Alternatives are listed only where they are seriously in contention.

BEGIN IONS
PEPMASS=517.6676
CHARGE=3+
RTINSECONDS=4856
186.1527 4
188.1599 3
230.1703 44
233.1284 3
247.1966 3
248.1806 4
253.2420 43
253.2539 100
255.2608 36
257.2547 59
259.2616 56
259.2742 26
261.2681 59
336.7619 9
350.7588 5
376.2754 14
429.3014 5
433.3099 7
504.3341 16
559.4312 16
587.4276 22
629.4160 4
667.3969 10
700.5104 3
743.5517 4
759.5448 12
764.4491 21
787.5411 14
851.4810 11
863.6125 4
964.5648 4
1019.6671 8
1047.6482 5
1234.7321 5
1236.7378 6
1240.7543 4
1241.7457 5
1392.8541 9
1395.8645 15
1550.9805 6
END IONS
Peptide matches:
  [+229.1629]-K[+229.1629]ISPYQK[+229.1629] [90%]
Modified residues: a TMT 6/10/11-plex tag on the N-terminus, a TMT 6/10/11-plex tag on K1 and a TMT 6/10/11-plex tag on K7 | Formula: C64[13C]12H126N13[15N]3O17 | Calculated mass: 1549.9800 Da | Precursor mass error: +0.6 ppm | Intensity explained: 29% | Bonds covered: 6 of 6 | Protein: Large ribosomal subunit protein uL13 (MGAL_10B071448, A0A8B6G7J5) | Measured neutral mass: 1549.981 Da
Labelled peaks: 230.17 is intact tag, 587.43 is b1, 764.45 is y4, 504.33 is y2, 559.43 is a1, 787.54 is b3, 376.28 is y1, 759.54 is a3, 851.48 is y5, 667.40 is y3, 1550.98 is precursor, 350.76 is b2^2+, 964.56 is y6, 700.51 is b2

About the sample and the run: Sample organism: Mytilus galloprovincialis. Sample conditions: material: oocytes; multiplexed conditions: seawater control, DMSO 1.5 M, ethylene glycol 1.5 M, each cryoprotectant with flash freezing or monitored slow freezing; fraction: 8. Protease: trypsin. What were the spectra measured on? LTQ Orbitrap Elite.